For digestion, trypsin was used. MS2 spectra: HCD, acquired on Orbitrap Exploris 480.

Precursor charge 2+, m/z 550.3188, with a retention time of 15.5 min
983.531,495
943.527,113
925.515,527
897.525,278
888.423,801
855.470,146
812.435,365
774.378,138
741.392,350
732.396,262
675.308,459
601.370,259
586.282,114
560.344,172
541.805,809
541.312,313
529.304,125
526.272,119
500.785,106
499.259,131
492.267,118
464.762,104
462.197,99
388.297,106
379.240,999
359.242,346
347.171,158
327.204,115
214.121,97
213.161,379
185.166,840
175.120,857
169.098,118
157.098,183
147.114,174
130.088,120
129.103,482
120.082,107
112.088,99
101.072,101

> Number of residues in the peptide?
10 residues in total.

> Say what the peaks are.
{"175.120": "y1 +R", "359.242": "y3 +AL", "601.370": "y5 +LE", "379.240": "y6++ +R", "500.785": "y9++ +GAD", "157.098": "b2 +VG", "741.392": "b7", "812.435": "b8 +A", "925.515": "b9 +L", "855.470": "y7-NH3", "983.531": "y9-NH3", "492.267": "y9-NH3++", "129.103": "a2", "897.525": "a9", "541.312": "parent-H2O++", "541.805": "parent-NH3++", "112.088": "immonium R-NH3"}

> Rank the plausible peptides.
VGADRLEALR [99%]

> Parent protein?
Methyl-accepting chemotaxis protein (C3Y92_00165, A0A4P6HIY5, Solidesulfovibrio carbinolicus), residues 50 to 59.

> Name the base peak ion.
Peak m/z 379.240 -> y6++: the last 6 residues (RLEALR), charge 2+.

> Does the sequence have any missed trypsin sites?
Cleavage was missed after R5, for a total of 1.

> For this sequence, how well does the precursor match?
Taking 550.3146 as the calculated m/z, the error equals +7.7 ppm.